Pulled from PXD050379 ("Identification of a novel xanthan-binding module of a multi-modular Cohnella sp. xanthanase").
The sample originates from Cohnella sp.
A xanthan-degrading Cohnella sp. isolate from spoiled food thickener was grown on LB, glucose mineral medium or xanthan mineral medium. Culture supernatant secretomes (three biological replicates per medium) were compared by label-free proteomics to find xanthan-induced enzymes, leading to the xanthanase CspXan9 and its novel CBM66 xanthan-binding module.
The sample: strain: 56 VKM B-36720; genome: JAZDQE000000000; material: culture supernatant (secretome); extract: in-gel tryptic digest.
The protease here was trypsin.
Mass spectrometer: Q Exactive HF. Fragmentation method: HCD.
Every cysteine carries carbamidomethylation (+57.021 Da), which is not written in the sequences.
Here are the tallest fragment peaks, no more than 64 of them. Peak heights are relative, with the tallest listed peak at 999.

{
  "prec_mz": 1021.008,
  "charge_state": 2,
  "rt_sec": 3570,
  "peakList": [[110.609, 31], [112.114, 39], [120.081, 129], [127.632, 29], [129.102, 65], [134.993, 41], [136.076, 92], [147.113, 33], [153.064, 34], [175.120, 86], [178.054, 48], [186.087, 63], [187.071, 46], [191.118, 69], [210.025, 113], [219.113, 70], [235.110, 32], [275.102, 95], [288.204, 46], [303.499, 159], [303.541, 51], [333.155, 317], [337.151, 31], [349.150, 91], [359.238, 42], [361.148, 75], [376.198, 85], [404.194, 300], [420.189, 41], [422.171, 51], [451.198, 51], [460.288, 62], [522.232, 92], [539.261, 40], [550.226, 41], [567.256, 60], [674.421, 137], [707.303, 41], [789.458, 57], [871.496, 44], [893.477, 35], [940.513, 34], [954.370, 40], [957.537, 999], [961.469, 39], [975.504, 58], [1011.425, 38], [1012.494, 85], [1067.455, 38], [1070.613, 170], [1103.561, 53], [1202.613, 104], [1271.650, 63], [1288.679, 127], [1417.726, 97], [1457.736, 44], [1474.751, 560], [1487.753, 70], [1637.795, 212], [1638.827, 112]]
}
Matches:
1. AFNAYGEW(diox)LPADTLTAIR (90%)
Molecular formula: C93H137N23O29; Calculated monoisotopic mass: 2039.9953 Da; Share of listed intensity explained: 72%; Protein match: Isocitrate dehydrogenase [NADP] (icd, A0ABT6TD27); Position in protein: 76-93
Marked peaks: 175.120 -> y1, 288.204 -> y2, 359.238 -> y3, 460.288 -> y4, 674.421 -> y6, 789.458 -> y7, 957.537 -> y9, 1070.613 -> y10, 1288.679 -> y11, 1417.726 -> y12, 1474.751 -> y13, 1637.795 -> y14, 219.113 -> b2, 333.155 -> b3, 404.194 -> b4, 567.256 -> b5, 940.513 -> y9-NH3, 1271.650 -> y11-NH3, 1457.736 -> y13-NH3, 550.226 -> b5-NH3, 954.370 -> b8-NH3, 1067.455 -> b9-NH3, 191.118 -> a2, 376.198 -> a4, 539.261 -> a5, 1012.494 -> prec-NH3^2, 186.087 -> internal-NA, 187.071 -> internal-GE, 349.150 -> internal-NAY, 120.081 -> F immonium, 136.076 -> Y immonium